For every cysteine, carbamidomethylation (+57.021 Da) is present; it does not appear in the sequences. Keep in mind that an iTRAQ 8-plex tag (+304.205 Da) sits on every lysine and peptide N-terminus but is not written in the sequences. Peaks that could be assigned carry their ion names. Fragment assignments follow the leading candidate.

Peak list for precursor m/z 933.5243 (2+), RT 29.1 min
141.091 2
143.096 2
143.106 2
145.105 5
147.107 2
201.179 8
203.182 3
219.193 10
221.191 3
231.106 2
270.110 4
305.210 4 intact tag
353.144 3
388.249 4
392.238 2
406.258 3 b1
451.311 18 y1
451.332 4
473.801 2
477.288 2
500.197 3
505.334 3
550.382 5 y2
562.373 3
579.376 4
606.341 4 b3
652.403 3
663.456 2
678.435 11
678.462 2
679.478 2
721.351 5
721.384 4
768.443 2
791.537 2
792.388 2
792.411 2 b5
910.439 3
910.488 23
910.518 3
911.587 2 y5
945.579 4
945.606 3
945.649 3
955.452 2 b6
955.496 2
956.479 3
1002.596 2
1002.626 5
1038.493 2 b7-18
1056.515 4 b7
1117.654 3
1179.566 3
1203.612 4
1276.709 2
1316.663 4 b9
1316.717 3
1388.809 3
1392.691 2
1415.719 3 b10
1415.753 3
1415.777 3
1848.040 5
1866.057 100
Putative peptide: TAEDAYTFLVK [high]
Modifications: only the fixed ones
Chemical formula: C72[13C]14H136N18[15N]2O25
Calculated monoisotopic mass: 1865.0396 Da
Error: -3.0 ppm
Intensity explained: 15%
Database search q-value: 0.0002
Measured neutral mass: 1865.034 Da

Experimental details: In terms of species, the sample is from Arachis hypogaea. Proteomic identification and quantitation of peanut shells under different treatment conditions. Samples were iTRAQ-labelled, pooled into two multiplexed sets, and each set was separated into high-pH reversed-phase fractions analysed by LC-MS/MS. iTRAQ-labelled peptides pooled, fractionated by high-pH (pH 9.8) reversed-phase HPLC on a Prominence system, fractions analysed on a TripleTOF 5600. Sample details: run type: fraction series; material: shell; extract: high-pH reversed-phase peptide fraction; itraq channels: mixed treatment conditions. Proteins were digested with trypsin. Instrument = TripleTOF 5600.